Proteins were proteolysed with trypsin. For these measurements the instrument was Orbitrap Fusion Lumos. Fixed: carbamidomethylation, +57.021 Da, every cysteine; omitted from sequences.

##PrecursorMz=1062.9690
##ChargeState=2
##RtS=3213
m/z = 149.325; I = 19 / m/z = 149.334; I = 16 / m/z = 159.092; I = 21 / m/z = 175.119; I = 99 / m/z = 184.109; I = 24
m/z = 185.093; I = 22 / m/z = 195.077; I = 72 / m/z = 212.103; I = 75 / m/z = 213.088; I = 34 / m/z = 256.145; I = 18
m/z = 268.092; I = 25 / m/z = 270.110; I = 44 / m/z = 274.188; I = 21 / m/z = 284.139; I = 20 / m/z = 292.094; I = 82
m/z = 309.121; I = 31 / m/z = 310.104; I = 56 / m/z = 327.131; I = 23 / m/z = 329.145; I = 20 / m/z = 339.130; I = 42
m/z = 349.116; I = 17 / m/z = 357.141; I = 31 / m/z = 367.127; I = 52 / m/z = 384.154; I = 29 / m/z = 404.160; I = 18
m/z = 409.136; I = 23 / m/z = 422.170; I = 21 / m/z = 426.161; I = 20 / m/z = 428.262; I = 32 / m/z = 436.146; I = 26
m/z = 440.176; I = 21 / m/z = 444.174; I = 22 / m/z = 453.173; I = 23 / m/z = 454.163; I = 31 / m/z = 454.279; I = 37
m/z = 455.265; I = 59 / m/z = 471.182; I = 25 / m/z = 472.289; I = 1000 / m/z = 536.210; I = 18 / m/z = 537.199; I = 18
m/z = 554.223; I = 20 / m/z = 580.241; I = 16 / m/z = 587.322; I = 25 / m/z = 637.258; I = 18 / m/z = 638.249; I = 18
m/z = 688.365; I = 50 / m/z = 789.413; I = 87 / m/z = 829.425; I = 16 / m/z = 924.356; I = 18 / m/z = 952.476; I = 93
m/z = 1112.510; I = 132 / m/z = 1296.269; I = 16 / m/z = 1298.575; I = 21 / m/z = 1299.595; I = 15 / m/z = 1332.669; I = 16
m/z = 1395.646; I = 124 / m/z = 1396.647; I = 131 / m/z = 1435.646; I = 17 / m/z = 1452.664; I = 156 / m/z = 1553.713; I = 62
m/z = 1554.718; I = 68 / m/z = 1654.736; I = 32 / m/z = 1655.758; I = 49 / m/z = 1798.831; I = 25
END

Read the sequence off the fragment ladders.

The 2+ precursor ion, m/z 1062.9690, has neutral mass 2123.923 Da.

y series read C-terminus first; origin at water plus a proton (19.018):
y1 175.119: +156.101 = R
y2 274.188: +99.069 = V
y4 472.289: +198.101 = possibly P + T (order not shown)
y5 587.322: +115.033 = D
y6 688.365: +101.043 = T
y7 789.413: +101.048 = T
y8 952.476: +163.063 = Y
y9 1112.510: +160.034 = C(+57.02)
y10 1298.575: +186.065 = W
y11 1395.646: +97.071 = P
y12 1452.664: +57.018 = G
y13 1553.713: +101.049 = T
y(n) 1798.831: +245.118 = residues left unassigned
Subtracting the last y ion from MH+: 326.10 = residues left unassigned

b ladder, read from the N-terminal end, beginning with a proton (1.007):
b2 212.103: +211.096 = possibly N + P (order not shown)
b3 327.131: +115.028 = D
b4 384.154: +57.023 = G
b5 471.182: +87.028 = S

Between the cleavages of b 471.182 and y 1553.713, by the precursor mass: 101.04 = T

Combined: <211.096>DGSTTGPWCYTTD<198.101>VR. These steps give only the mass of each gap.

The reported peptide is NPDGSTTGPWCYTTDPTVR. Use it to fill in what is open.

- NP: calculated 211.096, observed 211.096
- PT: calculated 198.100, observed 198.101
Its calculated mass is 2123.922 Da, and the precursor gives 2123.923.

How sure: 99%
Assignments: {"175.119": "y1", "274.188": "y2", "472.289": "y4", "587.322": "y5", "688.365": "y6", "789.413": "y7", "952.476": "y8", "1112.510": "y9", "1298.575": "y10", "1395.646": "y11", "1452.664": "y12", "1553.713": "y13", "1798.831": "y16", "212.103": "b2", "327.131": "b3", "384.154": "b4", "471.182": "b5", "454.279": "y4-18", "455.265": "y4-17", "1435.646": "y12-17", "195.077": "b2-17", "309.121": "b3-18", "310.104": "b3-17", "367.127": "b4-17", "453.173": "b5-18", "454.163": "b5-17", "554.223": "b6-18", "184.109": "a2", "185.093": "PD-28 internal", "213.088": "PD internal", "256.145": "PW-28 internal", "270.110": "PDG internal", "284.139": "PW internal", "357.141": "PDGS internal", "444.174": "PWC internal", "159.092": "imm(W)", "1396.647": "y11 isotope", "1554.718": "y13 isotope"}